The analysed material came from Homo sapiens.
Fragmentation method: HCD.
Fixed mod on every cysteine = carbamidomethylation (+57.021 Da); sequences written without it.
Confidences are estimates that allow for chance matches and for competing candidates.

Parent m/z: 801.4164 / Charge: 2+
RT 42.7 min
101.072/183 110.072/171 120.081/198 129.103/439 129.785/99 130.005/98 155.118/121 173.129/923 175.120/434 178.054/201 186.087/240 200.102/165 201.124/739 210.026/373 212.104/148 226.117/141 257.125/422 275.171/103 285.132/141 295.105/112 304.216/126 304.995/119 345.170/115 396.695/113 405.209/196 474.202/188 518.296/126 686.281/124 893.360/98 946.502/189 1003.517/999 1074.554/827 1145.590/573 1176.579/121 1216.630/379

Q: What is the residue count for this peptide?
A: It has 17 residues.

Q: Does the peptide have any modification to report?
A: No, there is none to report.

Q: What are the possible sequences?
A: TVGQAAAGGSGNLLTER - near certain

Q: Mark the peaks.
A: {"y1": 175.12, "y3": 405.21, "y4": 518.30, "y9": 946.50, "y10": 1003.52, "y11": 1074.55, "y12": 1145.59, "y13": 1216.63, "b2": 201.12, "a2": 173.13, "int(GQ)": 186.09, "int(QA)": 200.10, "int(GQA)": 257.13, "imm. Q": 101.07}

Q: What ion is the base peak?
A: m/z 1003.517: y10, the last 10 residues (GGSGNLLTER), charge 1+.

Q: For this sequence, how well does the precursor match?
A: Theoretical m/z = 801.4157, thus error = +0.8 ppm.

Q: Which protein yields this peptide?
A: Plakophilin-2 (PKP2, Q99959), residues 320 to 336.

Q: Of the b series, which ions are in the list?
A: b2.